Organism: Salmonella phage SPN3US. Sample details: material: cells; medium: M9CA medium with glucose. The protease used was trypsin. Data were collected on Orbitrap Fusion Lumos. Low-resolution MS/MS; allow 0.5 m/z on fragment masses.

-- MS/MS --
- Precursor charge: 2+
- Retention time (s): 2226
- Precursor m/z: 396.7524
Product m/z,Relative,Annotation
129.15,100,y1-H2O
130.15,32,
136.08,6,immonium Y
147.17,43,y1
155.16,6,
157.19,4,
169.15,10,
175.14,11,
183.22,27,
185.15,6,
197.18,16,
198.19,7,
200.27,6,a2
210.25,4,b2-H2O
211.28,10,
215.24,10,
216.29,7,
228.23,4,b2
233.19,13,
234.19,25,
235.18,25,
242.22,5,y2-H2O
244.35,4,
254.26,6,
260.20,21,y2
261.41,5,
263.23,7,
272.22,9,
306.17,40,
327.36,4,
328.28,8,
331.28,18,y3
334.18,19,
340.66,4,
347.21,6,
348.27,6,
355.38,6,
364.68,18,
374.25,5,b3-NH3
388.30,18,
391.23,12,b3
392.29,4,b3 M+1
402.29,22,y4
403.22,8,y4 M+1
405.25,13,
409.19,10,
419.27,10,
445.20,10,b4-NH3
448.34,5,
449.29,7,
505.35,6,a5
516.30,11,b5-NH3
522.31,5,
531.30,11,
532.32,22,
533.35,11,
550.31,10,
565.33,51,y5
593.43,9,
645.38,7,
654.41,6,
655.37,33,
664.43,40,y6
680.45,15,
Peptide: KVYAALK [firm]
PTMs: none
Elemental formula: C38H65N9O9
Theoretical neutral mass: 791.4905 Da
Precursor mass error: -0.3 ppm
Bonds covered: 6 of 6
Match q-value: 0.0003
Measured neutral mass: 791.490 Da
Order taken from the database: none